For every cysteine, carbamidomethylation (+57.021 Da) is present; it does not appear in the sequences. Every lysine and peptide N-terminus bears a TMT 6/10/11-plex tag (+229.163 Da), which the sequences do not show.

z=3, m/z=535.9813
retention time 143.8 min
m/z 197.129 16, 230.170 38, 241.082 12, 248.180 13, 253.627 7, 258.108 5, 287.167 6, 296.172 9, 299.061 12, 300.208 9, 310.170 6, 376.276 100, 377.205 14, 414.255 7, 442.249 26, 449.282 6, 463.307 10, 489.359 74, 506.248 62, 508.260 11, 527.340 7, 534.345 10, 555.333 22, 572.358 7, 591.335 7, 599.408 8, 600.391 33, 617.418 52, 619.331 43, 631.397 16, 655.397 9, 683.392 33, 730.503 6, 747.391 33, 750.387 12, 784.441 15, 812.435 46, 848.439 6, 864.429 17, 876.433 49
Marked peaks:
mz,ion
376.276,y(1)
489.359,y(2)
617.418,y(3)
730.503,y(4)
377.205,b(1)
506.248,b(2)
619.331,b(3)
747.391,b(4)
876.433,b(5)
599.408,y(3)-H2O
600.391,y(3)-NH3
442.249,b(2)-CH4SO
555.333,b(3)-CH4SO
683.392,b(4)-CH4SO
812.435,b(5)-CH4SO
591.335,a(3)
848.439,a(5)
258.108,QE internal
230.170,cleaved tag
Candidate: M[Oxidation]ELQEIQLK
Assignment confidence: 60%
Runners-up: M[Oxidation]EIQEIQLK - 40%
The sequence fits with Ile and with Leu.

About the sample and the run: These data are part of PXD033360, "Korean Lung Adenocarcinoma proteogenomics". The sample was prepared from Homo sapiens. The sample: material: lung tissue; clinical group: never-smoker lung adenocarcinoma without EGFR or ALK alteration; extract: tryptic peptides, high-pH reversed-phase fraction, global proteome; fraction: 15. Enzyme used for proteolysis: trypsin. Run on Q Exactive, fragmented with HCD.